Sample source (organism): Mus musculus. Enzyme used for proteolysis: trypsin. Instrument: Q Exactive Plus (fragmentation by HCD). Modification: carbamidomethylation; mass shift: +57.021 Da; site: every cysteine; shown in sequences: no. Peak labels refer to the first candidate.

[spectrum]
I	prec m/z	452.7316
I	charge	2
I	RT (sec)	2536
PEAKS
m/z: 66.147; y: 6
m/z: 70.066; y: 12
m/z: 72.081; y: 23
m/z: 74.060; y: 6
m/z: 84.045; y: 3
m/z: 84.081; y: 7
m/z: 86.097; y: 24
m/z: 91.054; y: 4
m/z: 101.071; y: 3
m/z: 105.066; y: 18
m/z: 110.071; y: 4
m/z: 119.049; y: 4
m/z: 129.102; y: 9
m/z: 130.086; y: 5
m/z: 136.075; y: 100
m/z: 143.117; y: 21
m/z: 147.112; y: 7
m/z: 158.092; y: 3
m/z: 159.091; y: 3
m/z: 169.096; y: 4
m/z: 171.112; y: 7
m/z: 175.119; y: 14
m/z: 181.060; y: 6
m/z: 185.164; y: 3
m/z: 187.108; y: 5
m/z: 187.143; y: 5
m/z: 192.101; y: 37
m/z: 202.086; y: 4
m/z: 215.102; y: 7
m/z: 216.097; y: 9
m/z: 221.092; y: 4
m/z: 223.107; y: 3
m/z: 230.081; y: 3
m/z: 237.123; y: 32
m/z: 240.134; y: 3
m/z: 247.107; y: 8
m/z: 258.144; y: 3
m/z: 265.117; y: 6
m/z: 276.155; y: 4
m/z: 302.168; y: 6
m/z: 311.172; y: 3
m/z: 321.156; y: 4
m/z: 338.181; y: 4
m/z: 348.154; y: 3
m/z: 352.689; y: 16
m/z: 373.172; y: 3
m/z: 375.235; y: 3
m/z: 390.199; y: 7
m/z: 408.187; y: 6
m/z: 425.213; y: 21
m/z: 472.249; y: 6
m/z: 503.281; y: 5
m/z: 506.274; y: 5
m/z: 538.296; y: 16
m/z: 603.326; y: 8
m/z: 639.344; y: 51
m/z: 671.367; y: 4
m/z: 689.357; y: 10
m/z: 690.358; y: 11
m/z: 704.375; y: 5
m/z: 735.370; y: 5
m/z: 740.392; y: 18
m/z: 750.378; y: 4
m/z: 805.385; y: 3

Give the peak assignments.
{"y1 +R": 175.119, "y3 +LS": 375.235, "y4 +M": 506.274, "y5 +P": 603.326, "y5++": 302.168, "y6 +S": 690.358, "y7 +D": 805.385, "b2 +VD": 215.102, "y1-NH3": 158.092, "a2": 187.108, "P immonium": 70.066, "V immonium": 72.081, "L/I immonium": 86.097}

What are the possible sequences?
VDSPMLSR, 0.95
Probably mixed in: YTTLSYR, charge 2, m/z 452.23; its peaks: b2 265.117, y2 338.181, y3 425.213, y4 538.296, y5 639.344, y6 740.392